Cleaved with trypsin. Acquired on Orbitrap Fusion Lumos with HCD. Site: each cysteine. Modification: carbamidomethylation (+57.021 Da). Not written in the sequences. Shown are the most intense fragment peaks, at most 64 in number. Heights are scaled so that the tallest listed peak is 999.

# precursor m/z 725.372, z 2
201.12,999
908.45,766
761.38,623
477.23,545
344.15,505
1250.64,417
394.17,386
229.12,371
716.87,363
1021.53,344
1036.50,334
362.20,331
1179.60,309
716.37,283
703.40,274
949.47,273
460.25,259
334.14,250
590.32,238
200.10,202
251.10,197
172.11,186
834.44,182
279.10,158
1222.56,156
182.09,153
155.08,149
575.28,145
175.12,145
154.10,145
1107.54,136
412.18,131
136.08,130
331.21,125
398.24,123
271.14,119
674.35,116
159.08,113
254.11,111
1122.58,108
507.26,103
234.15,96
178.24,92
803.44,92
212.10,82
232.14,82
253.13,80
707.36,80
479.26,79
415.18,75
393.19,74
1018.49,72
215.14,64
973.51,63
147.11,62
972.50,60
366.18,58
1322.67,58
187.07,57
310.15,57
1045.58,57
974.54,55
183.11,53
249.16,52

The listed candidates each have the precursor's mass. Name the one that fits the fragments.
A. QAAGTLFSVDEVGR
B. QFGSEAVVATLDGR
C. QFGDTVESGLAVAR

QAAGTLFSVDEVGR, candidate A. Matched b and y ions stand at 14 for A, 3 for B and 1 for C.

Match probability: 0.99
Annotation:
ion	m/z
y8	908.45
y7	761.38
y12	1250.64
parent-NH3 2+	716.87
y9	1021.53
y11	1179.60
parent-H2O 2+	716.37
y4	460.25
b2	200.10
a2	172.11
b2-H2O	182.09
y5	575.28
y1	175.12
b5-NH3	412.18
y3	331.21
b3	271.14
y6	674.35
GT internal	159.08
b3-NH3	254.11
y10	1122.58
y2	232.14
b3-H2O	253.13
TL internal	215.14
b4-H2O	310.15
Likely interfering peptide: DLDASDMLIDGASK [z=2] - y1 147.11, b2 229.12, y2 234.15, b3 344.15, y4 362.20, b4 415.18, y5 477.23, y6 590.32, y7 703.40, y8 834.44, y9 949.47, y10 1036.50, y11 1107.54, y12 1222.56